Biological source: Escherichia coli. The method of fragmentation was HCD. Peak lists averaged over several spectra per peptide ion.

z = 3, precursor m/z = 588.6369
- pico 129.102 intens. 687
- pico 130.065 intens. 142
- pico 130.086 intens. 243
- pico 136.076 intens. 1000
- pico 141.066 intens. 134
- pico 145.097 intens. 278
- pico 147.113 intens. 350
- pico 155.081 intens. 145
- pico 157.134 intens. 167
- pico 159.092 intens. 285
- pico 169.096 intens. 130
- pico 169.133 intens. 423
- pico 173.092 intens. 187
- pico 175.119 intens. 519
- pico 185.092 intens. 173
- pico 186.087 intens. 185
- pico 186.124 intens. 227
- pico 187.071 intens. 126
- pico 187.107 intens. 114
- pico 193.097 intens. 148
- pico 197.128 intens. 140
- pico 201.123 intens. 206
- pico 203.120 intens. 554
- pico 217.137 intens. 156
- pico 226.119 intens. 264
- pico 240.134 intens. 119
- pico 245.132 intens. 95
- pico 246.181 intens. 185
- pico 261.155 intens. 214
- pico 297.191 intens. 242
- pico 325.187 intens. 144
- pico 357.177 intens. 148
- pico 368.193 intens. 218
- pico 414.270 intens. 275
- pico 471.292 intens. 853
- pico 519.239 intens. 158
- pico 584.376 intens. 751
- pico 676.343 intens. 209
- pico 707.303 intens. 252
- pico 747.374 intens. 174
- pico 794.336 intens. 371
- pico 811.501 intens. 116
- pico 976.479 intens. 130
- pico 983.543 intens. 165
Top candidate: TATTWGYN[Deamidated]GNLLGPAVK
Estimated confidence: near certain, 98%
Competing matches: none
Chemical formula: C80H122N20O25 | Source protein: Multicopper oxidase CueO (cueO, P36649) | Protein positions: 63-79 | Taxon: Escherichia coli
Interpreted peaks:
* 147.113 = y1+
* 246.181 = y2+
* 414.270 = y4+
* 471.292 = y5+
* 584.376 = y6+
* 811.501 = y8+
* 983.543 = y10+
* 173.092 = b2+
* 129.102 = y1-H2O+
* 130.086 = y1-NH3+
* 155.081 = b2-H2O+
* 357.177 = b4-H2O+
* 145.097 = a2+
* 169.096 = int PA
* 226.119 = int GPA
* 325.187 = int GPAV
* 136.076 = imm(Y)
* 159.092 = imm(W)